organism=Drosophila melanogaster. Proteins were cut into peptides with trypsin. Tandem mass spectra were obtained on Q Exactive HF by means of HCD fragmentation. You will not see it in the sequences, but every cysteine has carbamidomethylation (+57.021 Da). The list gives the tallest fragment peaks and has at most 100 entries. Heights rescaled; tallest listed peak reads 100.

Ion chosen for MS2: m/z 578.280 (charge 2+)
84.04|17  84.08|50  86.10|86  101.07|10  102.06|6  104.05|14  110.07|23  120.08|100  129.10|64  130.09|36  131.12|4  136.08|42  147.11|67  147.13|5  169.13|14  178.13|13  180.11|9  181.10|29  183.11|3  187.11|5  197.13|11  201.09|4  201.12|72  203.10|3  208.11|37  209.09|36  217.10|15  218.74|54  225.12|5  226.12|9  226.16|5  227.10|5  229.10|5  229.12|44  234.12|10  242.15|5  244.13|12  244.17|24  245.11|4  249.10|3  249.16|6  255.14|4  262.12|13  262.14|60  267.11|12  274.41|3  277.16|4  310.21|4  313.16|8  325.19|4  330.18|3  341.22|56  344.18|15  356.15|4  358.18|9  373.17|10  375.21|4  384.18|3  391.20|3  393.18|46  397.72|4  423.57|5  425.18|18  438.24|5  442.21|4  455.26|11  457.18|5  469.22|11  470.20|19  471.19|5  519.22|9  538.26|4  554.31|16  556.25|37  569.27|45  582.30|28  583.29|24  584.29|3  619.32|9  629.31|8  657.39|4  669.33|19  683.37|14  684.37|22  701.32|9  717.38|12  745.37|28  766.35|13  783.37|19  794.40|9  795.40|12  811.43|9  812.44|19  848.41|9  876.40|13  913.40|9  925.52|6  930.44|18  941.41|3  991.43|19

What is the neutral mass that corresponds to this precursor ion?
The expression (m/z − 1.00728) × 2 evaluates to 1154.545 Da.

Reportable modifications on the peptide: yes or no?
No.

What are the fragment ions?
147.11 → y1
262.14 → y2
393.18 → y3
556.25 → y4
669.33 → y5
783.37 → y6
930.44 → y7
226.12 → b2
129.10 → y1-H2O
130.09 → y1-NH3
244.13 → y2-H2O
245.11 → y2-NH3
766.35 → y6-NH3
208.11 → b2-H2O
209.09 → b2-NH3
469.22 → b4-H2O
470.20 → b4-NH3
582.30 → b5-H2O
583.29 → b5-NH3
745.37 → b6-H2O
876.40 → b7-H2O
991.43 → b8-H2O
101.07 → a1
569.27 → parent-H2O 2+
234.12 → internal FN-CO
249.16 → internal LY-CO
262.12 → internal FN
277.16 → internal LY
391.20 → internal NLY
538.26 → internal FNLY
84.04 → Q-NH3 immonium
84.08 → K-NH3 immonium
86.10 → L/I immonium
104.05 → M immonium
120.08 → F immonium
136.08 → Y immonium

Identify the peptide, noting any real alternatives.
QPFNLYMDK (almost certain, 99%)

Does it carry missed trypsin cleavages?
The peptide contains none.

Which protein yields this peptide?
Large ribosomal subunit protein mL38 (mRpL38, Q9VY48), residues 347 to 355.